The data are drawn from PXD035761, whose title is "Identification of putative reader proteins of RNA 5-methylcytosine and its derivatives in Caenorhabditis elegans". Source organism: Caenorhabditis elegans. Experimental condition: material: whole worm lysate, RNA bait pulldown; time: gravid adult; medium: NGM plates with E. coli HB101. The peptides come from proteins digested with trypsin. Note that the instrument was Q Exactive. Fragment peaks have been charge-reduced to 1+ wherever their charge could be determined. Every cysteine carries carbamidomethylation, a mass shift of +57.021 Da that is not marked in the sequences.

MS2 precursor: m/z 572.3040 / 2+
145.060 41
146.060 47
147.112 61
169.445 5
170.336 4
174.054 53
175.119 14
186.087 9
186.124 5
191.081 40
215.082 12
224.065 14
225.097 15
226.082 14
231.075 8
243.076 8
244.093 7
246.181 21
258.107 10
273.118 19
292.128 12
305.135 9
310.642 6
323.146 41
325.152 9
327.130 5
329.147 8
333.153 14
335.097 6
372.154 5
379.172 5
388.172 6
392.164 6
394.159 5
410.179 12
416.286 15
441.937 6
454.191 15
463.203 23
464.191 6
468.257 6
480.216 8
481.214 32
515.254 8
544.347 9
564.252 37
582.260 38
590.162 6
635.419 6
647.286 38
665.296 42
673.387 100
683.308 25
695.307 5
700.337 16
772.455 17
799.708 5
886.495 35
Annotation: y1 147.11, y2 246.18, b3 258.11, internal EQA 329.15, b4 372.15, y4 416.29, b5-NH3 454.19, y5 544.35, y6 673.39, y7 772.46, y8 886.50
Best candidate: GAENVEQAVVK [0.99]
PTMs: none
Theoretical neutral mass: 1142.5932 Da
Precursor error: +0.3 ppm
Intensity explained: 28%
Backbone bonds with an ion: 7 of 10
Species: Caenorhabditis elegans
Neutral mass: 1142.593 Da
Residues the ladder does not order: G1-E3, A8-V9